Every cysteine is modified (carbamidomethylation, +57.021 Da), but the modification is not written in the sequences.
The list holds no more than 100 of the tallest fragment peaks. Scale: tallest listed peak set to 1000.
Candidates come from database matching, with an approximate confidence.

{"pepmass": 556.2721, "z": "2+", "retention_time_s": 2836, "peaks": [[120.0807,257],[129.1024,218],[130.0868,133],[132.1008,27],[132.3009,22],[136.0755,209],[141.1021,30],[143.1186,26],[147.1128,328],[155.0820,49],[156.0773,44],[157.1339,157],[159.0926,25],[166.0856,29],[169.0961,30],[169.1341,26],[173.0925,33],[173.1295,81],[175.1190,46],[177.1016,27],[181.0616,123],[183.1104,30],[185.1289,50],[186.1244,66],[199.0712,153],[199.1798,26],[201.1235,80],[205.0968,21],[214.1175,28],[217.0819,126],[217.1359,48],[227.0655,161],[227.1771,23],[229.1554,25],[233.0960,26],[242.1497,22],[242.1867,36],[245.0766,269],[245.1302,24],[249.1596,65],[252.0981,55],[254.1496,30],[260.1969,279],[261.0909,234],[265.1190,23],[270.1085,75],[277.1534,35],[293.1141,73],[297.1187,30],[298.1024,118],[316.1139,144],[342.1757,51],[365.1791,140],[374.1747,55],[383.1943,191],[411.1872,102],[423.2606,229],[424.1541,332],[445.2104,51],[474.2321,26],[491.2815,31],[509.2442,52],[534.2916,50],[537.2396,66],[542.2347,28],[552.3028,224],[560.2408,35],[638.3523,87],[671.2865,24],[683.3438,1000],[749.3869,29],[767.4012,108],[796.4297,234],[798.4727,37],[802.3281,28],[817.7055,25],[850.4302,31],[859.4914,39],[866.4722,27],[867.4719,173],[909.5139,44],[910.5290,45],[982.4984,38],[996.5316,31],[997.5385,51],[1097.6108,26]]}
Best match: EDAIMEYLK
Chance of being right: 45%
Also possible: EDAMIEYLK (30%); other (25%)
Measured neutral mass: 1110.530 Da
Explained peaks under the best match:
129.1024,y_1-H2O
130.0868,y_1-NH3
136.0755,Imm-Y
147.1128,y_1
157.1339,int AI-CO
185.1289,int AI
217.0819,a_2
217.1359,int IM-CO
227.0655,b_2-H2O
233.0960,int ME-CO
242.1867,y_2-H2O
245.0766,b_2
245.1302,int IM
249.1596,int YL-CO
260.1969,y_2
261.0909,int ME
265.1190,int EY-CO
277.1534,int YL
293.1141,int EY
298.1024,b_3-H2O
316.1139,b_3
342.1757,y_5++
374.1747,int IME
411.1872,b_4-H2O
423.2606,y_3
424.1541,int MEY
445.2104,int AIME
534.2916,y_4-H2O
537.2396,int IMEY
552.3028,y_4
560.2408,b_5
683.3438,y_5
796.4297,y_6
867.4719,y_7
982.4984,y_8

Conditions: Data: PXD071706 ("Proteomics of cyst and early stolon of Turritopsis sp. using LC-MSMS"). Sample conditions: organism: Turritopsis sp; material: cyst; treatment: mechanical injury. Peptides were generated by digestion with trypsin. The measurements used LTQ Orbitrap as the mass spectrometer and HCD for fragmentation.